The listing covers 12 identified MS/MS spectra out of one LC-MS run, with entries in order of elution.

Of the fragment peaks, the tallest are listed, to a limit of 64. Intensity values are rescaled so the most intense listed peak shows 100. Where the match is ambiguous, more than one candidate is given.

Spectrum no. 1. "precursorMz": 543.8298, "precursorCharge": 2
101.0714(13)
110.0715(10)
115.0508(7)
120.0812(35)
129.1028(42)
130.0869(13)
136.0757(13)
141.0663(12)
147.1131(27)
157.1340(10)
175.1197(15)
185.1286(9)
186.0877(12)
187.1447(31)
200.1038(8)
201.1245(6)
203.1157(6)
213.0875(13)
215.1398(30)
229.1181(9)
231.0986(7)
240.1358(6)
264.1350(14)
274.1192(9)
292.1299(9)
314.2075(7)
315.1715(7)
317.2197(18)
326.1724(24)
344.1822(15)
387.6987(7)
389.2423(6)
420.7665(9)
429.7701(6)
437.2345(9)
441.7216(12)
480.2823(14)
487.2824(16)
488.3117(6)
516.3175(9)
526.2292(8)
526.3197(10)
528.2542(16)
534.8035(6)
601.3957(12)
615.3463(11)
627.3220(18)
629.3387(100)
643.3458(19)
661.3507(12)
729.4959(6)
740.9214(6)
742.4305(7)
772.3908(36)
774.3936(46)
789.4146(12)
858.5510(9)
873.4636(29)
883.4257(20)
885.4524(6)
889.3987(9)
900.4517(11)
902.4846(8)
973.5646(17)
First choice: IDEKLVLEK (90%)
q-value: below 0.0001
Assignments:
* 129.10 = y(1)-H2O
* 147.11 = y(1)
* 973.56 = y(8)
* 487.28 = y(8)^2+
* 130.09 = y(1)-NH3
* 601.40 = y(5)
* 229.12 = b(2)
* 420.77 = y(7)-H2O^2+
* 389.24 = y(3)
* 488.31 = y(4)
* 729.50 = y(6)
* 201.12 = a(2)
* 429.77 = y(7)^2+
Probable co-eluting peptide: GGAQEYYGIK [z=2] - b(2) 115.05, b(3) 186.09, y(3) 317.22, y(4) 480.28, y(5) 643.35, y(6) 772.39, y(7) 900.45

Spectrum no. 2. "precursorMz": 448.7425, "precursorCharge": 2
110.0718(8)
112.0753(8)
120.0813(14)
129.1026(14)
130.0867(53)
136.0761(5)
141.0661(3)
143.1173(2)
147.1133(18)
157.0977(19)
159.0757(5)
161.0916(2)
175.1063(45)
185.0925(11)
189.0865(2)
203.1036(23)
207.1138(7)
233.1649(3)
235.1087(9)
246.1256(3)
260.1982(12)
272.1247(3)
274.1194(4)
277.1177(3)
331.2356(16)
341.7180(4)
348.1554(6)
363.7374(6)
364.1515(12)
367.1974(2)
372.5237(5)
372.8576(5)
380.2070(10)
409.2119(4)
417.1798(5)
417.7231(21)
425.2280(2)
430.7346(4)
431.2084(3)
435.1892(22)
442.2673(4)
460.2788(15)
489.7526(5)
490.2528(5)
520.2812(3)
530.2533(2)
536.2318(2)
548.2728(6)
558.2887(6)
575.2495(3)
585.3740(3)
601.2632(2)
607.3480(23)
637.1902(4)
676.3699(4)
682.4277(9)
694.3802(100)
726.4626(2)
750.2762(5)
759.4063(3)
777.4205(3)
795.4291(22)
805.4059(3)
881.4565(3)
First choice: TTSFEALK (99%)
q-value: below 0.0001
Assignments:
* 694.38 = y(6)
* 130.09 = y(1)-NH3
* 175.11 = a(2)
* 607.35 = y(5)
* 203.10 = b(2)
* 795.43 = y(7)
* 435.19 = int(SFEA)
* 147.11 = y(1)
* 331.24 = y(3)
* 460.28 = y(4)
* 129.10 = y(1)-H2O
* 120.08 = imm(F)
* 364.15 = int(SFE)
* 260.20 = y(2)
* 185.09 = b(2)-H2O
* 235.11 = int(SF)
* 207.11 = int(SF-CO)
* 348.16 = int(FEA)
* 676.37 = y(6)-H2O
* 442.27 = y(4)-H2O
* 777.42 = y(7)-H2O
* 272.12 = b(3)-H2O
* 277.12 = int(FE)
* 161.09 = int(TS-CO)
* 189.09 = int(TS)

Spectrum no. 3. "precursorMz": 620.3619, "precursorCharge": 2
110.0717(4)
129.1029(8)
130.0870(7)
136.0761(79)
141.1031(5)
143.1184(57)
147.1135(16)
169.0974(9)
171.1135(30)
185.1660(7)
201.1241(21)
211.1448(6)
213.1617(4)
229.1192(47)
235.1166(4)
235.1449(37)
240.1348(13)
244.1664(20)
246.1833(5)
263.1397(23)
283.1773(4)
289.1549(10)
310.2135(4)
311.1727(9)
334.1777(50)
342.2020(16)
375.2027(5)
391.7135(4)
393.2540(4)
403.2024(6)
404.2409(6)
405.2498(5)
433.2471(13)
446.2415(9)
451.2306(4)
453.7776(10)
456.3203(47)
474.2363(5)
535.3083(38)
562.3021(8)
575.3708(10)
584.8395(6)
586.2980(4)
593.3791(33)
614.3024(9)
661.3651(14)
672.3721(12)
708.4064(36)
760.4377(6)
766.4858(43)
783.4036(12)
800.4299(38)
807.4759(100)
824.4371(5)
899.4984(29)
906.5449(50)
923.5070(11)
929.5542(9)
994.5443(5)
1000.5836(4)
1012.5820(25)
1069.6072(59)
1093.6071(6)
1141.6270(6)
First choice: AVYVVDHPLVK (99%)
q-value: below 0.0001
Assignments:
* 807.48 = y(7)
* 136.08 = imm(Y)
* 1069.61 = y(9)
* 143.12 = a(2)
* 906.54 = y(8)
* 334.18 = b(3)
* 456.32 = y(4)
* 535.31 = y(9)^2+
* 235.14 = int(VY-CO)
* 708.41 = y(6)
* 593.38 = y(5)
* 171.11 = b(2)
* 263.14 = int(VY)
* 147.11 = y(1)
* 433.25 = b(4)
* 453.78 = y(8)^2+
* 129.10 = y(1)-H2O
* 185.17 = int(LV-CO)
* 130.09 = y(1)-NH3
* 584.84 = y(10)^2+
* 1093.61 = b(10)
* 404.24 = y(7)^2+
* 211.14 = int(PL)
* 246.18 = y(2)
* 994.54 = b(9)
* 405.25 = a(4)
* 451.23 = int(VVDH)
* 110.07 = imm(H)
* 213.16 = int(LV)
* 310.21 = int(PLV)
Probable co-eluting peptide: APAAYPPVVVQK [z=2] - b(2) 169.10, b(3) 240.13, b(4) 311.17, b(5) 474.24, y(7) 766.49, y(8) 929.55, y(9) 1000.58

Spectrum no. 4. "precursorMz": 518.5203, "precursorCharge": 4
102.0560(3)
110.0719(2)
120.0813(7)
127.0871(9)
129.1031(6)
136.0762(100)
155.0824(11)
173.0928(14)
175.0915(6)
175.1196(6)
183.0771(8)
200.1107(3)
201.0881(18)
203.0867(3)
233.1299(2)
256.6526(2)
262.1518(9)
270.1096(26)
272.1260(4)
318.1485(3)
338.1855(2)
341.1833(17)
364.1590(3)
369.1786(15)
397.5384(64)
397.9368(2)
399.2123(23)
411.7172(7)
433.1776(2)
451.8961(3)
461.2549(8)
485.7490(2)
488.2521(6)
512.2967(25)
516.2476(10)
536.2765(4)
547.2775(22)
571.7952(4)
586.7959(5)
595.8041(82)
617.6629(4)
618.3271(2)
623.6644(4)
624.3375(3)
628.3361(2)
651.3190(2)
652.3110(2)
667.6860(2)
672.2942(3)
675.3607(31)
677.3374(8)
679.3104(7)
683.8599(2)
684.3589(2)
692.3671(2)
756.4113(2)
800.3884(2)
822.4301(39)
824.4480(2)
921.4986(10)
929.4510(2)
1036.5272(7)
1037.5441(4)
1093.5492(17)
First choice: AMEDLKQLATGLKDNMHR (90%)
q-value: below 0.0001
Assignments:
* 175.09 = a(2)
* 175.12 = y(1)
* 623.66 = y(16)^3+
* 536.28 = y(9)^2+
* 571.80 = y(10)^2+
* 102.06 = imm(E)
* 672.29 = y(5)
* 203.09 = b(2)
* 110.07 = imm(H)
* 800.39 = y(6)
* 692.37 = y(12)^2+
* 485.75 = y(8)^2+
* 684.36 = y(12)-NH3^2+ 13C
* 683.86 = y(12)-NH3^2+
* 628.34 = y(11)^2+
* 756.41 = y(13)^2+

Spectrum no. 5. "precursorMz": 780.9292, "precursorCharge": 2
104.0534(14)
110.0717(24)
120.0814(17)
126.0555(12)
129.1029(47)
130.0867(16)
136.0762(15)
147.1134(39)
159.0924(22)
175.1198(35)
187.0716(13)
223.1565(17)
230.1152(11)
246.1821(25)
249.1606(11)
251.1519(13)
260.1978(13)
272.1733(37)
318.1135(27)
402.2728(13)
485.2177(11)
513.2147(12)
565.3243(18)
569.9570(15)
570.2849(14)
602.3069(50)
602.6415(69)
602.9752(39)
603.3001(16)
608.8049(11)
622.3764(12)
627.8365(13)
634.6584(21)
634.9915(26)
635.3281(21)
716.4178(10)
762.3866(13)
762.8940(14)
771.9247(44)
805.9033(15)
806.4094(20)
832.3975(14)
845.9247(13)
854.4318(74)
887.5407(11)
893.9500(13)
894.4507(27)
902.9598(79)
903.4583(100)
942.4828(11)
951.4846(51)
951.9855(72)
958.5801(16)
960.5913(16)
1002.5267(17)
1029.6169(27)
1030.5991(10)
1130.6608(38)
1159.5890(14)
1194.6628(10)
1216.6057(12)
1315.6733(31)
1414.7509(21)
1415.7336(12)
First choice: EGMLTAASRLEGVVK (99%)
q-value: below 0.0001
Assignments:
* 129.10 = y(1)-H2O
* 771.92 = p-H2O^2+
* 147.11 = y(1)
* 1130.66 = y(11)
* 1315.67 = b(13)
* 318.11 = b(3)
* 1029.62 = y(10)
* 246.18 = y(2)
* 1414.75 = b(14)
* 958.58 = y(9)
* 130.09 = y(1)-NH3
* 104.05 = imm(M)
* 1159.59 = b(11)
* 402.27 = y(4)
* 187.07 = b(2)
* 1216.61 = b(12)
* 622.38 = y(12)^2+
* 887.54 = y(8)
* 230.12 = int(AAS)
* 608.80 = b(12)^2+

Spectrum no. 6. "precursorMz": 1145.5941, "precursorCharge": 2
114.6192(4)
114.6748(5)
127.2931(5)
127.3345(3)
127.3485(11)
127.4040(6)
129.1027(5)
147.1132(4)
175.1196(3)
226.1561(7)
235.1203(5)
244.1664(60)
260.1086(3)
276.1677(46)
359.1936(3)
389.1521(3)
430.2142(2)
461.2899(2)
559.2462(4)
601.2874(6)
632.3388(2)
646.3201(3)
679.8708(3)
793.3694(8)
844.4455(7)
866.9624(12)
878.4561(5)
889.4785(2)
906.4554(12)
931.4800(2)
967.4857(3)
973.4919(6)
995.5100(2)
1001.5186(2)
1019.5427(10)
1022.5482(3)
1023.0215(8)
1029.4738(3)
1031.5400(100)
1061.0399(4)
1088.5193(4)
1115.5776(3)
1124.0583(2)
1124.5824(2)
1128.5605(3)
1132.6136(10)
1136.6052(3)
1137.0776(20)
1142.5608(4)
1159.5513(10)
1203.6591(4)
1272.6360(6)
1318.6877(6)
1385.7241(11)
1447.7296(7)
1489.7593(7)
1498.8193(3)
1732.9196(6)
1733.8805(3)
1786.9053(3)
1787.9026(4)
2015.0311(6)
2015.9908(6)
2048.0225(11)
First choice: LDPQSYVEKEAIREAGIDTR (90%)
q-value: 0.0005
Assignments:
* 1031.54 = y(18)^2+
* 276.17 = y(2)
* 1137.08 = p-NH3^2+
* 1023.02 = y(18)-NH3^2+
* 2015.03 = b(18)
* 1787.90 = b(16) 13C
* 175.12 = y(1)
* 1786.91 = b(16)
* 679.87 = y(12)^2+
* 632.34 = y(6)

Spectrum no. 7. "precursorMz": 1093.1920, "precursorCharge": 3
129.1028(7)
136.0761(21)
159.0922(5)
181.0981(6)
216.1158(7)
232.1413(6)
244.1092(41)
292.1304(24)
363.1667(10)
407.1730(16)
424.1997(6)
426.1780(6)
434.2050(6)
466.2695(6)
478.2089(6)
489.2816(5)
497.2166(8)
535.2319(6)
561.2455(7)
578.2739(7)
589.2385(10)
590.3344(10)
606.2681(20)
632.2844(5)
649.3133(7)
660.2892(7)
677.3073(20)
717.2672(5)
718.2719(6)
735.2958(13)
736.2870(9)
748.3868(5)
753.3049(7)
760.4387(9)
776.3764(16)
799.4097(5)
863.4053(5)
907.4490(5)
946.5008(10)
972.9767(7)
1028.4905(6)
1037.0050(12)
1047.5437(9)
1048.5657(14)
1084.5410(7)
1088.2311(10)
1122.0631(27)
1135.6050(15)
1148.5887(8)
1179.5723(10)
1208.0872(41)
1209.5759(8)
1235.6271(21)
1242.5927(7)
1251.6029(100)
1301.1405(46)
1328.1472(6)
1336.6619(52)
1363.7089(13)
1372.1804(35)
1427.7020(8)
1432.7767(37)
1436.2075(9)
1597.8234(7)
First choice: GWYQAAVSGDGIQMTDAYKSTTGEAVTSAVGR (99%)
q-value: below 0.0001
Assignments:
* 1251.60 = y(25)^2+
* 1336.66 = y(27)^2+
* 1301.14 = y(26)^2+
* 1208.09 = y(24)^2+
* 244.11 = b(2)
* 1372.18 = y(28)^2+
* 1122.06 = y(22)^2+
* 292.13 = int(YQ)
* 136.08 = imm(Y)
* 1235.63 = y(13)
* 677.31 = b(6)
* 606.27 = b(5)
* 407.17 = b(3)
* 776.38 = b(7)
* 1363.71 = y(14)
* 1037.01 = y(20)^2+
* 946.50 = y(10)
* 589.24 = b(5)-NH3
* 1179.57 = y(23)^2+
* 590.33 = y(6)
* 363.17 = int(YQA)
* 1047.54 = y(11)
* 760.44 = y(8)
* 1436.21 = y(29)^2+
* 1427.70 = y(29)-NH3^2+
* 1148.59 = y(12)
* 578.27 = a(5)
* 1597.82 = y(16)
* 972.98 = y(19)^2+
* 660.29 = b(6)-NH3
* 216.12 = a(2)
* 1242.59 = y(25)-H2O^2+
* 649.31 = a(6)
* 1084.54 = y(21)-H2O^2+
* 478.21 = int(WYQ)
* 232.14 = y(2)
* 1028.49 = y(20)-NH3^2+
* 434.21 = int(YQAA)
* 535.23 = b(4)
* 1328.15 = y(27)-NH3^2+
* 907.45 = y(18)^2+
* 863.41 = b(8)
* 748.39 = a(7)
* 159.09 = imm(W)
* 799.41 = y(16)^2+
* 489.28 = y(5)
Probable co-eluting peptide: TGSYNTEPSISPDGTLVAFTK [z=2] - y(4) 466.27, b(7) 753.30, y(10) 1048.57, y(11) 1135.61, y(14) 1432.78

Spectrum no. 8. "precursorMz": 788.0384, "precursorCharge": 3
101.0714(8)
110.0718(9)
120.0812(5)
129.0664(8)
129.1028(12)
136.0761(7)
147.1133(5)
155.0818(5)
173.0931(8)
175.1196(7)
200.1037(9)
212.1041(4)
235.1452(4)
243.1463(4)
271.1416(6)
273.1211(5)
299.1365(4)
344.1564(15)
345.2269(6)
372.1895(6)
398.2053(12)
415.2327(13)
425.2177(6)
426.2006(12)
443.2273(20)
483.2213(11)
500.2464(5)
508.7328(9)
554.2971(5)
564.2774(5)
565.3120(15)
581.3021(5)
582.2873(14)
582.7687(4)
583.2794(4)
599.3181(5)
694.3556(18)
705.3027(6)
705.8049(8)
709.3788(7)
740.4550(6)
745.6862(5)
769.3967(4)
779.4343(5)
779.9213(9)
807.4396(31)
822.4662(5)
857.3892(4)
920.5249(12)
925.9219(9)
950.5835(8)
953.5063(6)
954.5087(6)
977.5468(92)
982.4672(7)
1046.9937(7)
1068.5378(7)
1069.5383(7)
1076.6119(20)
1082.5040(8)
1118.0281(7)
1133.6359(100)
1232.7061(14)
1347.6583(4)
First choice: GAAAELHNHDFMDMIYRGWK (90%)
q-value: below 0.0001
Assignments:
* 129.10 = y(1)-H2O
* 200.10 = b(3)
* 508.73 = b(10)^2+
* 110.07 = imm(H)
* 129.07 = b(2)
* 101.07 = a(2)
* 705.80 = b(13)^2+ 13C
* 136.08 = imm(Y)
* 1069.54 = y(8) 13C
* 709.38 = y(5)
* 1068.54 = y(8)
* 271.14 = b(4)
* 954.51 = y(7) 13C
* 705.30 = b(13)^2+
* 953.51 = y(7)
* 120.08 = imm(F)
* 822.47 = y(6)
* 147.11 = y(1)
* 243.15 = a(4)
Probable co-eluting peptide: ATGNVGVGIIEGYGLR [z=2] - b(2) 173.09, y(1) 175.12, b(4) 344.16, y(3) 345.23, b(5) 443.23, b(6) 500.25, y(5) 565.31, b(7) 599.32, y(6) 694.36, y(7) 807.44, y(8) 920.52, y(9) 977.55, y(10) 1076.61, y(11) 1133.64, y(12) 1232.71

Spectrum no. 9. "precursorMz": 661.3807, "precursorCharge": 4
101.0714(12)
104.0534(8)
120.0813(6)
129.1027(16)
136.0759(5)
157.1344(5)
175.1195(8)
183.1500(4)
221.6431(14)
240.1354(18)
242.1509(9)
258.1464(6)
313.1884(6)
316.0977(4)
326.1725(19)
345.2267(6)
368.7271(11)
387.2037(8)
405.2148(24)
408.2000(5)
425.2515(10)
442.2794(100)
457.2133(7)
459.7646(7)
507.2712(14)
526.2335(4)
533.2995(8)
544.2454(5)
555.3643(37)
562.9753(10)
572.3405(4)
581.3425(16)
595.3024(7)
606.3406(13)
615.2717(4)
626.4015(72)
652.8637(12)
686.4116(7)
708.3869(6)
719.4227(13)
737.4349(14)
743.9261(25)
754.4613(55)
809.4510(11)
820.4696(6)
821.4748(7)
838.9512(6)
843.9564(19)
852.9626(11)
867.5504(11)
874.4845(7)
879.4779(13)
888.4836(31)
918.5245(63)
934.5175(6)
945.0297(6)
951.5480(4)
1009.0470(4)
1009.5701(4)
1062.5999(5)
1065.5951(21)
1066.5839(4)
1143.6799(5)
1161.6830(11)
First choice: AAGAHVVLTNKVPLDMSALQALPGLR (99%)
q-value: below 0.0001
Assignments:
* 442.28 = y(4)
* 626.40 = y(6)
* 754.46 = y(7)
* 555.36 = y(5)
* 888.48 = b(18)^2+
* 743.93 = b(15)^2+
* 843.96 = b(17)-H2O^2+
* 326.17 = int(PLD)
* 581.34 = b(12)^2+
* 221.64 = y(4)^2+
* 737.43 = y(7)-NH3
* 507.27 = b(6)
* 879.48 = b(18)-H2O^2+
* 719.42 = b(8)
* 606.34 = b(7)
* 101.07 = imm(Q)
* 809.45 = b(16)^2+
* 867.55 = y(8)
* 852.96 = b(17)^2+
* 1161.68 = b(12)
* 425.25 = y(4)-NH3
* 242.15 = int(LQ)
* 104.05 = imm(M)
* 175.12 = y(1)
* 686.41 = b(14)^2+
* 457.21 = int(PLDM)
* 820.47 = b(9)
* 945.03 = b(19)^2+
* 934.52 = b(10)
* 313.19 = int(ALQ)
* 345.23 = y(3)
* 408.20 = b(5)
* 1062.60 = b(11)
* 544.25 = int(PLDMS)
* 1143.68 = b(12)-H2O
* 1009.05 = b(20)^2+
* 572.34 = b(12)-H2O^2+
Probable co-eluting peptide: EKFPLLYWAR [z=2] - b(2) 258.15, b(3) 405.21, y(4) 595.30, y(5) 708.39, y(6) 821.47, y(7) 918.52, y(8) 1065.60

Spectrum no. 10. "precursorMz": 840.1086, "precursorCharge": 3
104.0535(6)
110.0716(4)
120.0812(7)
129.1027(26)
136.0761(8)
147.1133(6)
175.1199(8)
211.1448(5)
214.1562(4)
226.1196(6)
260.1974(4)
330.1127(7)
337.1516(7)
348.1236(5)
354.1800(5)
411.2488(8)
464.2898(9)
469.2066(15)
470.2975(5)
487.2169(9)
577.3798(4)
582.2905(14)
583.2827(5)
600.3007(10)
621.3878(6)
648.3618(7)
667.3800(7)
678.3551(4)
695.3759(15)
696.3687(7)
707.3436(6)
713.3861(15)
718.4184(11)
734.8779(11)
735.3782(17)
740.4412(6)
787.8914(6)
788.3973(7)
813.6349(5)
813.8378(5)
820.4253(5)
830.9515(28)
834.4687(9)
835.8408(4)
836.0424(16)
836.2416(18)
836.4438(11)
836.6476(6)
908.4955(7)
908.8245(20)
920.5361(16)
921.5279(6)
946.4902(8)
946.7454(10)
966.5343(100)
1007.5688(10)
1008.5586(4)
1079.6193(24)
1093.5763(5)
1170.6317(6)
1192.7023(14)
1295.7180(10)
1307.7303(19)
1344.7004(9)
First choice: ESMIYNLPIISSYSPTTPVIHR (90%)
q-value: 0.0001
Assignments:
* 920.54 = y(8)
* 1007.57 = y(9)
* 834.47 = y(15)^2+
* 1344.70 = y(12)
* 175.12 = y(1)
* 136.08 = imm(Y)
* 330.11 = b(3)-H2O
* 621.39 = y(5)
* 104.05 = imm(M)
* 1170.63 = y(10)
* 348.12 = b(3)
* 110.07 = imm(H)
Probable co-eluting peptide: ENKDLLPEYLGFLK [z=2] - y(1) 147.11, y(2) 260.20, y(4) 464.29, b(4) 487.22, b(5) 600.30, b(6) 713.39, y(6) 740.44, y(8) 966.53, y(9) 1079.62, y(10) 1192.70, y(11) 1307.73

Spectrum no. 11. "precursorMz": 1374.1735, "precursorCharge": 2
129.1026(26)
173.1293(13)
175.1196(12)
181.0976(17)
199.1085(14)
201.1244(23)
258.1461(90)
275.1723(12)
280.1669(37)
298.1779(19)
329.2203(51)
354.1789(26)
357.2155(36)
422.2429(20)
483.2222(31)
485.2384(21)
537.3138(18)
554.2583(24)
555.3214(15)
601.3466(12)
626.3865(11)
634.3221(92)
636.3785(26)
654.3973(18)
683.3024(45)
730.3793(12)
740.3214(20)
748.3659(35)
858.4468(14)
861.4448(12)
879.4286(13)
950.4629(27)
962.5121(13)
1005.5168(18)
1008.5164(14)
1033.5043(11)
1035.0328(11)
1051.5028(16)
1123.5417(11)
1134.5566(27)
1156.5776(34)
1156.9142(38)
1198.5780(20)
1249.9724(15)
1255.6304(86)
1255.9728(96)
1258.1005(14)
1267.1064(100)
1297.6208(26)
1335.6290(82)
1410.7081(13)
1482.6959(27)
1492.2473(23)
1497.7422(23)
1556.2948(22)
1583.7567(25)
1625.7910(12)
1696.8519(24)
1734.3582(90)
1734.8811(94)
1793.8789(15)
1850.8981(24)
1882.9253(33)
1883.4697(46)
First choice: TIPAGQEAEGPITFPDDFLNPDFAGK (99%)
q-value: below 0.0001
Assignments:
* 1267.11 = y(24)^2+
* 634.32 = y(6)
* 258.15 = y(3)-NH3
* 1335.63 = y(12)
* 748.37 = y(7)
* 483.22 = int(PAGQE)
* 1482.70 = y(13)
* 354.18 = int(PAGQ)
* 129.10 = y(1)-H2O
* 1583.76 = y(14)
* 1696.85 = y(15)
* 1850.90 = y(17)
* 554.26 = int(PAGQEA)
* 422.24 = y(4)
* 1051.50 = b(11)
* 1793.88 = y(16)
* 1258.10 = y(24)-H2O^2+
* 1008.52 = y(9)
* 879.43 = b(9)-H2O
* 275.17 = y(3)
* 861.44 = y(8)
* 1033.50 = b(11)-H2O
* 1123.54 = y(10)
Probable co-eluting peptide: SLGVPTVPGSDKPIYDELEAEKVAQSLYEFQEQQGIR [z=3] - y(1) 175.12, b(2) 201.12, b(4) 357.22, y(5) 601.35, y(7) 858.45, y(8) 1005.52, y(9) 1134.56, y(10) 1297.62, y(11) 1410.71, y(12) 1497.74, y(13) 1625.79

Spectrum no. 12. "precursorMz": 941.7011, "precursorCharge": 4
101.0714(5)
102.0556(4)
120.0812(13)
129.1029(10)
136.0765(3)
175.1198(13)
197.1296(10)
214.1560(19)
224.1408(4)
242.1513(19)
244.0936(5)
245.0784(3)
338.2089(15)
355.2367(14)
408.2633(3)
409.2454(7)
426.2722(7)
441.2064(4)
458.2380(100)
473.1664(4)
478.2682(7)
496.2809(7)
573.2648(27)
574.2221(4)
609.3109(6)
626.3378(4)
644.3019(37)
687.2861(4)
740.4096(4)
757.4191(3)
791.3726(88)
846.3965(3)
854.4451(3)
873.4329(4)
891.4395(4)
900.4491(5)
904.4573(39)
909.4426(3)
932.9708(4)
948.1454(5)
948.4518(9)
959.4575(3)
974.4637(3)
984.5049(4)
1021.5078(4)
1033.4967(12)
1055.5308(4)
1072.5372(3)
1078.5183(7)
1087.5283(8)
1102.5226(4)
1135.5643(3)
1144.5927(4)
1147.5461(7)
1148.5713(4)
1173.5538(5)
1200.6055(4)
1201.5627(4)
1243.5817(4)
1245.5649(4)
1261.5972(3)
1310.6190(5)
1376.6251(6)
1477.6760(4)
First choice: QLLASMLDEAQQKGDSTLEDLTDNNEIFADPADR (99%)
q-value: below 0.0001
Assignments:
* 458.24 = y(4)
* 791.37 = y(7)
* 904.46 = y(8)
* 644.30 = y(6)
* 573.26 = y(5)
* 242.15 = b(2)
* 214.16 = a(2)
* 338.21 = b(3)-NH3
* 355.24 = b(3)
* 175.12 = y(1)
* 120.08 = imm(F)
* 1033.50 = y(9)
* 1087.53 = b(20)^2+
* 1078.52 = b(20)-H2O^2+
* 426.27 = b(4)
* 409.25 = b(4)-NH3
* 1147.55 = y(10)
* 496.28 = b(5)-NH3
* 1376.63 = y(12)
* 900.45 = b(17)-NH3^2+
* 244.09 = int(NE)
* 101.07 = a(1)
* 473.17 = int(DNNE)
* 1200.61 = b(11)
* 740.41 = b(7)-NH3
* 1021.51 = b(19)-NH3^2+
* 102.06 = imm(E)
* 1477.68 = y(13)
* 1243.58 = y(11)-H2O
* 626.34 = b(6)-H2O
* 441.21 = y(4)-NH3
* 1055.53 = b(10)-NH3
* 224.14 = b(2)-H2O
* 1135.56 = b(21)-NH3^2+
* 1261.60 = y(11)
* 1072.54 = b(10)
* 408.26 = b(4)-H2O
* 757.42 = b(7)
* 245.08 = int(DE)
* 974.46 = y(17)^2+
* 854.45 = b(8)-H2O

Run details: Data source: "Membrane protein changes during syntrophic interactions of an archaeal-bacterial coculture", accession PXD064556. Species listed for the study: Nitratidesulfovibrio vulgaris str. Hildenborough and Methanococcus maripaludis S2. Conditions of this sample: material: whole cells; medium: CCMA medium, anaerobic, 37 °C; time: stationary phase. Digestion: trypsin. Note that the data were acquired on Orbitrap Exploris 480 with HCD fragmentation.